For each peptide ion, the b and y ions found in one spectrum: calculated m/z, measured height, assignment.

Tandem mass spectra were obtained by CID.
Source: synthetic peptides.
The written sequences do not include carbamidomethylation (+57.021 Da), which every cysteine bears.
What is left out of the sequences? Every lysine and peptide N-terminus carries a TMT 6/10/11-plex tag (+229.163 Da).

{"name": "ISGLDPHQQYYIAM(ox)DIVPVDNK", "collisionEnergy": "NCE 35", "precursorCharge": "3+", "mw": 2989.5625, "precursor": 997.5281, "mz": [343.254, 376.276, 430.286, 487.308, 490.319, 539.298, 600.392, 603.327, 605.346, 684.859, 704.414, 715.419, 766.391, 801.467, 822.933, 858.451, 900.535, 931.969, 949.530, 957.498, 1013.619, 1046.025, 1077.589, 1095.559, 1128.646, 1138.583, 1193.619, 1205.648, 1251.133, 1252.638, 1275.682, 1346.719, 1368.711, 1459.803, 1531.774, 1622.866, 1644.858], "rel_int": [1.0, 2.0, 1.0, 1.0, 10.0, 1.0, 2.0, 4.0, 4.0, 5.0, 1.0, 100.0, 11.0, 80.0, 11.0, 8.0, 23.0, 8.0, 5.0, 4.0, 10.0, 24.0, 3.0, 86.0, 7.0, 83.0, 3.0, 2.0, 4.0, 2.0, 6.0, 11.0, 3.0, 4.0, 2.0, 2.0, 2.0], "ann": ["b1", "y1", "b2", "b3", "y2", "b8++", "b4", "b9++", "y3", "b10++", "y4", "b5", "b11++", "y5", "b12++", "b13++", "y6", "b14++", "b7", "y14++", "y7", "b16++", "b8", "b17++", "y8", "y17++", "b19++", "b9", "b20++", "y19++", "y9", "y10", "b10", "y11", "b11", "y12", "b12"]}

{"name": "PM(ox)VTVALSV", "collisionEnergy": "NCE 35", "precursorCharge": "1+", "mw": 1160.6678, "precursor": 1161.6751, "mz": [474.258, 573.327, 589.356, 674.374, 688.424, 773.443, 844.480, 957.564, 1044.596], "rel_int": [7.0, 3.0, 46.0, 3.0, 41.0, 5.0, 5.0, 11.0, 100.0], "ann": ["b2", "b3", "y6", "b4", "y7", "b5", "b6", "b7", "b8"]}

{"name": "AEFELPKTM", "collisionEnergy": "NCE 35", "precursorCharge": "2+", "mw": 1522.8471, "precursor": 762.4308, "mz": [301.207, 430.250, 577.318, 608.364, 637.381, 687.905, 705.417, 706.361, 818.501, 819.445, 916.498, 947.543, 1094.612, 1223.654], "rel_int": [11.0, 29.0, 14.0, 5.0, 37.0, 31.0, 100.0, 92.0, 41.0, 70.0, 2.0, 17.0, 32.0, 16.0], "ann": ["b1", "b2", "b3", "y3", "b7++", "b8++", "y4", "b4", "y5", "b5", "b6", "y6", "y7", "y8"]}

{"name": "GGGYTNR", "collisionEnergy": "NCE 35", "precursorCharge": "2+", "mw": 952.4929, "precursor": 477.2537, "mz": [175.119, 277.140, 287.192, 289.162, 334.162, 344.213, 390.210, 401.235, 553.273, 564.298, 610.294, 665.346, 667.316, 779.389], "rel_int": [36.0, 1.0, 7.0, 8.0, 3.0, 7.0, 12.0, 24.0, 5.0, 89.0, 9.0, 72.0, 16.0, 100.0], "ann": ["y1", "y4++", "b1", "y2", "y6++", "b2", "y3", "b3", "y4", "b4", "y5", "b5", "y6", "b6"]}

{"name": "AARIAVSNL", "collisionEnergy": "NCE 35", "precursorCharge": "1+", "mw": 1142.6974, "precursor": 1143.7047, "mz": [372.244, 528.346, 641.430, 712.467, 772.468, 811.535, 843.505, 898.567, 1012.610], "rel_int": [11.3, 37.1, 11.3, 17.7, 9.7, 22.6, 14.5, 25.8, 100.0], "ann": ["b2", "b3", "b4", "b5", "y7", "b6", "y8", "b7", "b8"]}

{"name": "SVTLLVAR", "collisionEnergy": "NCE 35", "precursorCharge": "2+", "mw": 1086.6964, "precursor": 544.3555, "mz": [175.119, 229.658, 246.156, 317.202, 345.224, 386.258, 416.271, 458.309, 517.318, 571.393, 630.402, 672.440, 743.486, 771.509, 842.555, 913.592], "rel_int": [25.0, 14.0, 3.0, 17.0, 5.0, 1.0, 14.0, 8.0, 18.0, 9.0, 65.0, 27.0, 100.0, 26.0, 62.0, 42.0], "ann": ["y1", "y4++", "y2", "b1", "y3", "y7++", "b2", "y4", "b3", "y5", "b4", "y6", "b5", "y7", "b6", "b7"]}

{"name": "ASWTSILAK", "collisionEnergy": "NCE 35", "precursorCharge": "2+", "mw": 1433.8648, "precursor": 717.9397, "mz": [301.207, 376.276, 388.239, 447.313, 560.397, 574.319, 673.481, 675.366, 760.513, 762.398, 861.561, 875.482, 988.567, 1047.640, 1059.604, 1134.672], "rel_int": [31.0, 61.0, 34.0, 78.0, 100.0, 44.0, 30.0, 49.0, 65.0, 45.0, 75.0, 65.0, 65.0, 37.0, 44.0, 62.0], "ann": ["b1", "y1", "b2", "y2", "y3", "b3", "y4", "b4", "y5", "b5", "y6", "b6", "b7", "y7", "b8", "y8"]}